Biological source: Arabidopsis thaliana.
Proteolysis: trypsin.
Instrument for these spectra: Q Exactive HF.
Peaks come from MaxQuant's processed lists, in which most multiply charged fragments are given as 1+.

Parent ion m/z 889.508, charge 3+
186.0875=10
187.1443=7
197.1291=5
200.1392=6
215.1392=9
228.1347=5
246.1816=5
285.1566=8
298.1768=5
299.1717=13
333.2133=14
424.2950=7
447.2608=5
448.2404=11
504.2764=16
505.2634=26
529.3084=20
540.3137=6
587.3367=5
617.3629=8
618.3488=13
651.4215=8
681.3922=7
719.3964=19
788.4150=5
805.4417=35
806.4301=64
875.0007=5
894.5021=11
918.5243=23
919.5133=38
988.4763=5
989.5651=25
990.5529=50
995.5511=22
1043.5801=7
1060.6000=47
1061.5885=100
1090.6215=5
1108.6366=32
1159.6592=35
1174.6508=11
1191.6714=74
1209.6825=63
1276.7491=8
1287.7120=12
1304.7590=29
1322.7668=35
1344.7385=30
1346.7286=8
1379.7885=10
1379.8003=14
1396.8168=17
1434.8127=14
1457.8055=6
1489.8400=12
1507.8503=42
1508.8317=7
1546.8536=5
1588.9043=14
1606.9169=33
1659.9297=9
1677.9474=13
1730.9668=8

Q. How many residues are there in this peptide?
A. Residue count: 27.

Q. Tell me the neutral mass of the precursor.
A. It is 2665.502 Da, since (m/z − 1.00728) × 3 gives that value.

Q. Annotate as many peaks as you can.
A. y2 +VK 246.1816, y3 +S 333.2133, y4 +N 447.2608, y5 +G 504.2764, y6 +I 617.3629, y8 +ST 805.4417, y9 +I 918.5243, y10 +A 989.5651, y11 +A 1060.6000, y12 +V 1159.6592, y13 +Q 1287.7120, y14 +G 1344.7385, b4 424.2950, b6 +NL 651.4215, b9 +GGE 894.5021, b10 +T 995.5511, b11 +L 1108.6366, b12 +T 1209.6825, b13 +I 1322.7668, b14 +G 1379.7885, b15 +Q 1507.8503, b16 +V 1606.9169, b17 +A 1677.9474, b18²⁺ +A 875.0007, y8-NH3 788.4150, y11-NH3 1043.5801, b11-H2O 1090.6215, b12-H2O 1191.6714, b13-H2O 1304.7590, b14-H2O²⁺ 681.3922, b15-H2O 1489.8400, b16-H2O 1588.9043, b17-H2O 1659.9297, b18-H2O 1730.9668, GQ internal 186.0875, TL-CO internal 187.1443, PV internal 197.1291, NL-CO internal 200.1392, TL internal 215.1392, NL internal 228.1347, NLG internal 285.1566, IGQ internal 299.1717

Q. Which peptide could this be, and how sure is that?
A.
  KPVVNLGGETLTIGQVAAISTIGNSVK - 99%

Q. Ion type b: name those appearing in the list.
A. b4, b6, b9, b10, b11, b12, b13, b14, b15, b16, b17 and b18.